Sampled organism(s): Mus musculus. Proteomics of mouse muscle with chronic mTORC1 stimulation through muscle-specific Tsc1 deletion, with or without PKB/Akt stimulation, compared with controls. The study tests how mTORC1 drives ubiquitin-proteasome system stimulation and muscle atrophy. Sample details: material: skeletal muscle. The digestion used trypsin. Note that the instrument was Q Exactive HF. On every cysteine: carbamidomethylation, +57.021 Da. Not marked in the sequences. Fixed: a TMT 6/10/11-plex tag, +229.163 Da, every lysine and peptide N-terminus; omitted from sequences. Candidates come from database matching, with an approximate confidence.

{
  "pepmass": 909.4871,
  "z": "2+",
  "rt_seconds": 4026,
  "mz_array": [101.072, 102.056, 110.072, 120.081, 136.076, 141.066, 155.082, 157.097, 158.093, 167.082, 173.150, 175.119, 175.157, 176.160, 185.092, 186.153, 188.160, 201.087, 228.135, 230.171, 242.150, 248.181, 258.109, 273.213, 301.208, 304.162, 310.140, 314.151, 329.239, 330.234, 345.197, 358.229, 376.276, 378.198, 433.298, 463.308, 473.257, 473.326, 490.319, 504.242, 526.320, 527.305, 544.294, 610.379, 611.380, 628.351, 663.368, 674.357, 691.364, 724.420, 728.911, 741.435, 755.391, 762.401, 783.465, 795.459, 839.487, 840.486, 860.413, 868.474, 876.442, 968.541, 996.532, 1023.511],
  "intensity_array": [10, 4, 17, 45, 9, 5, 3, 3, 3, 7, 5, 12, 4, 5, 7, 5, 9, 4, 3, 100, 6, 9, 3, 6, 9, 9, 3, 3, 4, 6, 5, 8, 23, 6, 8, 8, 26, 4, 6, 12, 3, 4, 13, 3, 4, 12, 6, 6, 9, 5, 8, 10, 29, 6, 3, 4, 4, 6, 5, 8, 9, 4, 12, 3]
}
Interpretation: QDAFANFANFSK
Chance of being right: 99%
Observed mass: 1816.960 Da
Order not fixed by the main ion series: none
Peaks accounted for:
Imm-Q 101.07
Imm-F 120.08
whole tag 230.17
a1 330.23
b1 358.23
y1 376.28
y2 463.31
b2 473.26
b3 544.29
y3 610.38
a4 663.37
b4 691.36
y4 724.42
b5 762.40
y5 795.46
b6 876.44
b7 1023.51